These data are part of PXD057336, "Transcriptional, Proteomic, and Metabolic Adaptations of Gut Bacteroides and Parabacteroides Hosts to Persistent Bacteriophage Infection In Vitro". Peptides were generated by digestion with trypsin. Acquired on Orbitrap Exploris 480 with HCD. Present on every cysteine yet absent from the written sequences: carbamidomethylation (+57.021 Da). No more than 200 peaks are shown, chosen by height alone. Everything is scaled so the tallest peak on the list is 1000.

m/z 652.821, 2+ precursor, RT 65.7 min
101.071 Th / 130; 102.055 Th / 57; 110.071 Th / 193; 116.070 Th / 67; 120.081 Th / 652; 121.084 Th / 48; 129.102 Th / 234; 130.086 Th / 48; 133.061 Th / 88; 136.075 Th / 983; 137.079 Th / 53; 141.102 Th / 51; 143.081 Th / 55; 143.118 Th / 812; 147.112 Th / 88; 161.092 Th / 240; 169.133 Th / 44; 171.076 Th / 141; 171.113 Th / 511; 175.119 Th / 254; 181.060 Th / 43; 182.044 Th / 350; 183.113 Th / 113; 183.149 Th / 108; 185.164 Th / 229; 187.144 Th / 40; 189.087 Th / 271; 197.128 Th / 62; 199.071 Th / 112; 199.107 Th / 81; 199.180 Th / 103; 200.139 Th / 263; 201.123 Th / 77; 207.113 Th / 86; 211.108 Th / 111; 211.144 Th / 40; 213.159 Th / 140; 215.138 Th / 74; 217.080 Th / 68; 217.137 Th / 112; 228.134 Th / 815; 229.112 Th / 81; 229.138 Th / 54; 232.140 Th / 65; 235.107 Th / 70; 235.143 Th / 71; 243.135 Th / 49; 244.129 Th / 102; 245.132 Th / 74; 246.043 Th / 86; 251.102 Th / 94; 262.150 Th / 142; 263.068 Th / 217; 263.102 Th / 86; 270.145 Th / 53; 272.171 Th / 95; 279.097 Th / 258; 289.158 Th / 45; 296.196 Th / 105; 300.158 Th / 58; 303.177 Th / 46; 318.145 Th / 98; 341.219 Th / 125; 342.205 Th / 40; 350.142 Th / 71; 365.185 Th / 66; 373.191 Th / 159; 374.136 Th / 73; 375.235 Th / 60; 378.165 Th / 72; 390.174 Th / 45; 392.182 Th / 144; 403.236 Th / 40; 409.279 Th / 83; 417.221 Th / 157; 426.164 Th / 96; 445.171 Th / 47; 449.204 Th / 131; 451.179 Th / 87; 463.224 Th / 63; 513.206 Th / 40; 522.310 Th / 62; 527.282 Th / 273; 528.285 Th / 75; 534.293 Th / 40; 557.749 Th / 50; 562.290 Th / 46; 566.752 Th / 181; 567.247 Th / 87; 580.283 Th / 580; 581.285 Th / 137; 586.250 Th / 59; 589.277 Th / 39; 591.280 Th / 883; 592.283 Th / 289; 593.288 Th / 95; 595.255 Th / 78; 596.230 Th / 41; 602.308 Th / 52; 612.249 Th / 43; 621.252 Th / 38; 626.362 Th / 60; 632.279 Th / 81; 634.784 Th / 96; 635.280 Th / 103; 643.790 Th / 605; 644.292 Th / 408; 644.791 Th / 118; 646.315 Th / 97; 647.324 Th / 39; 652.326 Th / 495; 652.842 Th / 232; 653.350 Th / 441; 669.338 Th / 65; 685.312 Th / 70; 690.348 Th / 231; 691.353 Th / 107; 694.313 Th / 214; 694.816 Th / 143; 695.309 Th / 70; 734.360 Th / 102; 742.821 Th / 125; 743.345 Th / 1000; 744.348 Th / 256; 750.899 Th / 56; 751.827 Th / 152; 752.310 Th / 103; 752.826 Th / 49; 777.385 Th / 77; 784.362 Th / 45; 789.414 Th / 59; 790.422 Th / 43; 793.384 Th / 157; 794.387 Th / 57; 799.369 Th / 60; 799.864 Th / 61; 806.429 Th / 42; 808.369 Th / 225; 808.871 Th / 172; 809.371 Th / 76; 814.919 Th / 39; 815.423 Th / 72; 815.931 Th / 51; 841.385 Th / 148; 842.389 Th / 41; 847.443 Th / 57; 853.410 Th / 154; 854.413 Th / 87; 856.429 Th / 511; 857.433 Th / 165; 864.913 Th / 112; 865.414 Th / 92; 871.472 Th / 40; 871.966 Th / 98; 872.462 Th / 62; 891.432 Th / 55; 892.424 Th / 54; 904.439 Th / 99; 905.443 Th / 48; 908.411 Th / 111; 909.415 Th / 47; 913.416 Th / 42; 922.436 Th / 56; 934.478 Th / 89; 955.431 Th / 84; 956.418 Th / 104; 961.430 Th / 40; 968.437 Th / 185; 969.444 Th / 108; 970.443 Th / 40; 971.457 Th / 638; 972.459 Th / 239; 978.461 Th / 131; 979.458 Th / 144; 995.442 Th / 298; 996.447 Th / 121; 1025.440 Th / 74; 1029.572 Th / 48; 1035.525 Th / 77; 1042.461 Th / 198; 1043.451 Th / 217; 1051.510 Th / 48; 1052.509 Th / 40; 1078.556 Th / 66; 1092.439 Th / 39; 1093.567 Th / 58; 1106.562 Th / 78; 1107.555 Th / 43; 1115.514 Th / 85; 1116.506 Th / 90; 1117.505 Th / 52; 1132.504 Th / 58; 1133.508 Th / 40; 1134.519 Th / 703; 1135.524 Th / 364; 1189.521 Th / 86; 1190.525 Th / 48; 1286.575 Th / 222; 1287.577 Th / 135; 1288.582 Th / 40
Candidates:
1. AVYDLYYNAGR	0.90
Formula: C60H85N15O18 | Explained intensity: 28% | Cleavages seen: 9 of 10 | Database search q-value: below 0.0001 | Neutral mass: 1303.627 Da | Order not fixed by the main ion series: A1-V2
Peak labels: Y immonium at 136.075, Y immonium isotope at 137.079, a2 at 143.118, b2 at 171.113, y1 at 175.119, y2 at 232.140, y3 at 303.177, VYD internal at 378.165, YDL internal at 392.182, y4 at 417.221, b4 at 449.204, a5 at 534.293, b5 at 562.290, y5 at 580.283, y5 isotope at 581.285, y6 at 743.345, y6 isotope at 744.348, y7 at 856.429, y7 isotope at 857.433, y8 at 971.457, y8 isotope at 972.459, y9-H2O at 1116.506, y9-H2O isotope at 1117.505, y9 at 1134.519, y9 isotope at 1135.524
Looks chimeric with: TSFDYVPEM[Oxidation]AK [z=2] - y1 at 147.112, b2 at 189.087, y3 at 365.185, b4 at 451.179, y5 at 591.280, y6 at 690.348, y7 at 853.410, y8 at 968.437